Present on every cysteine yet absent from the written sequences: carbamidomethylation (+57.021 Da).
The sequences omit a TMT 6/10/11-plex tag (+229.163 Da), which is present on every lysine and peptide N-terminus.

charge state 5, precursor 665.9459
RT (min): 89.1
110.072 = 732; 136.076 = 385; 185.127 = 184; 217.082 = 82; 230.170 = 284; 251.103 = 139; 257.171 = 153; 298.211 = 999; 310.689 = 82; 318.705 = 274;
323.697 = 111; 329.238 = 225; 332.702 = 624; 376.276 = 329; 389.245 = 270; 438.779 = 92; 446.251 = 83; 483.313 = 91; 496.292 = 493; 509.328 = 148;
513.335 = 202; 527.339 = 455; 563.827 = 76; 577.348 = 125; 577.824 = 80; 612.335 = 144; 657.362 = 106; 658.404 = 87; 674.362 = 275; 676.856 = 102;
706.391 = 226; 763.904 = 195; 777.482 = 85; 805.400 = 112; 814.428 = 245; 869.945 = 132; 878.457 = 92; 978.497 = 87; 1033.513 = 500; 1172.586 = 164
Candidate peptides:
1. VPTHIVDYSEAEQTDEELREEIHK, 0.99
Modified residues: only the fixed ones; Bond coverage: 15 of 23; Residues whose order the peaks leave open: P2-T3, S9-E10, A11-E12, L18-I22
Interpreted peaks: [(376.276, "y1"), (513.335, "y2"), (257.171, "y2++"), (577.348, "y7++"), (706.391, "y9++"), (763.904, "y10++"), (814.428, "y11++"), (878.457, "y12++"), (978.497, "y14++"), (329.238, "b1"), (527.339, "b3"), (332.702, "b4++"), (777.482, "b5"), (389.245, "b5++"), (438.779, "b6++"), (496.292, "b7++"), (577.824, "b8++"), (869.945, "y12-NH3++"), (509.328, "b3-H2O"), (323.697, "b4-H2O++"), (612.335, "b9-H2O++"), (676.856, "b10-H2O++"), (217.082, "internal-SE"), (251.103, "internal-YS"), (110.072, "Imm-H"), (136.076, "Imm-Y"), (230.170, "whole tag")]

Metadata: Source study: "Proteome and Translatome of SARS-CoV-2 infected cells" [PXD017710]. Sample from Homo sapiens. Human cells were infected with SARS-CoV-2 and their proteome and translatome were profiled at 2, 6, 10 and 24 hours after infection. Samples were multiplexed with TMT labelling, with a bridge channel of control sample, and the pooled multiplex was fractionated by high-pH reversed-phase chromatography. Recorded for this sample: run type: fraction series; material: cells; fraction: 2. Digestion protease: trypsin. The fragmentation method was HCD, and the measurements were made on Q Exactive HF.